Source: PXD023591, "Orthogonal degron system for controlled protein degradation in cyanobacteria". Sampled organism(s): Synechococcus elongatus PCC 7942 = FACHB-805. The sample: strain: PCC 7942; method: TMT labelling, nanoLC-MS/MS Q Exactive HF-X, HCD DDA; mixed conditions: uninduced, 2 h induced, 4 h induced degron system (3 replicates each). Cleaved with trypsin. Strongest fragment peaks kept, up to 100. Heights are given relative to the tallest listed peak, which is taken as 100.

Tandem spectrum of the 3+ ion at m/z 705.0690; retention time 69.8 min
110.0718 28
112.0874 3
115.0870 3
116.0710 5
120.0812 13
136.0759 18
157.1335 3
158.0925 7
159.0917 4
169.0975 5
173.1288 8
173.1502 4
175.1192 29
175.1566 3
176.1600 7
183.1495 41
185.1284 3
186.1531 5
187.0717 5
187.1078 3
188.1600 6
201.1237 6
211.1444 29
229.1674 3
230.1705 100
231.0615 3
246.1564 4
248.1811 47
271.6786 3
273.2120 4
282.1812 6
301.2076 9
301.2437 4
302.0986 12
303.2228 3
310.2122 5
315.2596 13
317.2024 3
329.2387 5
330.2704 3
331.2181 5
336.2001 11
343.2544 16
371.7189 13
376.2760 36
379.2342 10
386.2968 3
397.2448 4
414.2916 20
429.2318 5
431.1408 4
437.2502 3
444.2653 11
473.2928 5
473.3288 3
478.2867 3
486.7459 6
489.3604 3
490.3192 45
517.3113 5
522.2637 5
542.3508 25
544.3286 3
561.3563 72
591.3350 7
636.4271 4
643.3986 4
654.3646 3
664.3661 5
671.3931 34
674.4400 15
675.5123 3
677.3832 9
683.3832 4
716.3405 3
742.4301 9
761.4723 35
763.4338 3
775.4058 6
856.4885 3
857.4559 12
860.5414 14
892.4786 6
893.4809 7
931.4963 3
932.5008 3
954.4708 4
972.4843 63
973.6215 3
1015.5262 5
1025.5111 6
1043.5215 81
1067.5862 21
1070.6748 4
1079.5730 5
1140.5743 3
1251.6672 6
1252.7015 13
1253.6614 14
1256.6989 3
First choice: [TMT6plex]-ALQEADDAPIVSLANK[TMT6plex]
Estimated confidence: 0.99
Molecular formula: C87[13C]8H159N21[15N]2O30 | Error: +0.9 ppm | Explained intensity: 65% | Backbone bonds with an ion: 15 of 15 | Observed mass: 2112.185 Da | Order taken from the database: none
Identified fragments:
LA-CO internal 157.13
AP internal 169.10
SL-CO internal 173.13
PI-CO internal 183.15
LA internal 185.13
AD internal 187.07
VS internal 187.11
SL internal 201.12
PI internal 211.14
whole tag 230.17
DD internal 231.06
a_1 273.21
API internal 282.18
b_1 301.21
ADD internal 302.10
PIV internal 310.21
y_1 376.28
a_2 386.30
PIVS internal 397.24
b_2 414.29
EADD internal 431.14
y_2-NH3 473.29
y_2 490.32
b_3 542.35
y_3-NH3 544.33
y_3 561.36
a_4 643.40
b_4-NH3 654.36
b_4 671.39
y_4 674.44
y_11-H2O++ 677.38
b_5 742.43
y_5 761.47
b_6 857.46
y_6 860.54
b_7-H2O 954.47
b_7 972.48
y_7 973.62
a_8 1015.53
b_8-H2O 1025.51
b_8 1043.52
y_8 1070.67
b_9 1140.57
b_10 1253.66
Likely also present: [TMT6plex]-TFWVELQTR [z=2] - y_1 175.12, b_2 478.29, y_4 517.31, b_3 664.37, b_4 763.43, b_5 892.48, y_7 931.50